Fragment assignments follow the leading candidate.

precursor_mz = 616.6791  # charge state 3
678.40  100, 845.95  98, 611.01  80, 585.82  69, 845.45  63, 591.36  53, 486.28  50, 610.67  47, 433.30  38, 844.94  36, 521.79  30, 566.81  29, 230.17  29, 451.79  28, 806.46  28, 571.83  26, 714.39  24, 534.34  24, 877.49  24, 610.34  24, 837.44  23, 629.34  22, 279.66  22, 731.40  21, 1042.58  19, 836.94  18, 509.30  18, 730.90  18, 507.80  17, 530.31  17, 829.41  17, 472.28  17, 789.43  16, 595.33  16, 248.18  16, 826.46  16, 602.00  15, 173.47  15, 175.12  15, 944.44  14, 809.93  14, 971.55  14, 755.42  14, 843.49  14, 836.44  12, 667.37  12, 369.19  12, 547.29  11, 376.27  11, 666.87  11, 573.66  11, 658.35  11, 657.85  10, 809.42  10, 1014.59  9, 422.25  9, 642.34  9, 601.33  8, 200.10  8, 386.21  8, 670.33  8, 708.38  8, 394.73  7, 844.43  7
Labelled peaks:
376.27  y1
433.30  y2
534.34  y3
591.36  y4
678.40  y5
806.46  y6
877.49  y7
279.66  b3(2+)
843.49  b6
422.25  b6(2+)
971.55  b7
486.28  b7(2+)
1042.58  b8
521.79  b8(2+)
585.82  b9(2+)
629.34  b10(2+)
657.85  b11(2+)
708.38  b12(2+)
789.43  y6-17
394.73  y6-18(2+)
642.34  b4-17
755.42  b5-17
826.46  b6-17
1014.59  a8
610.67  precursor-18(3+)
611.01  precursor-17(3+)
200.10  AQ internal
230.17  whole tag
658.35  b11(2+) 13C
Best candidate: [+229.1629]-GRDTIAQAQSGTGK[+229.1629]
Assignment confidence: 99%
Mods: a TMT 6/10/11-plex tag on the N-terminus and a TMT 6/10/11-plex tag on K14; Formula: C71[13C]8H136N22[15N]2O26; Theoretical neutral mass: 1847.0267 Da; Precursor error: -6.1 ppm; Explained intensity: 53%; Backbone bonds with an ion: 9 of 13; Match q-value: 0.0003; Protein: RNA helicase (CTHT_0027620, G0S768); Location: 63-76; Order taken from the database: G1-D3, T4-A6
Probable second peptide in the scan: [+229.1629]-TK[+229.1629]VDDDTVQPNR/3 at m/z 616.01, with y1 175.12, y3 386.21, y6 714.39, y7 829.41, y8 944.44

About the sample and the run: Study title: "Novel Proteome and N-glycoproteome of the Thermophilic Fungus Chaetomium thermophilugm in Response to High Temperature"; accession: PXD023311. Source organism: Thermochaetoides thermophila. Sample conditions: strain: CGMCC 3.17990; material: mycelium; medium: CCM medium; time: 3 days growth; temperature: 30, 50 and 55 °C mixed in one TMT set; fraction: 8. The proteins underwent trypsin digestion. Spectra were acquired by HCD fragmentation; the instrument was Q Exactive Plus.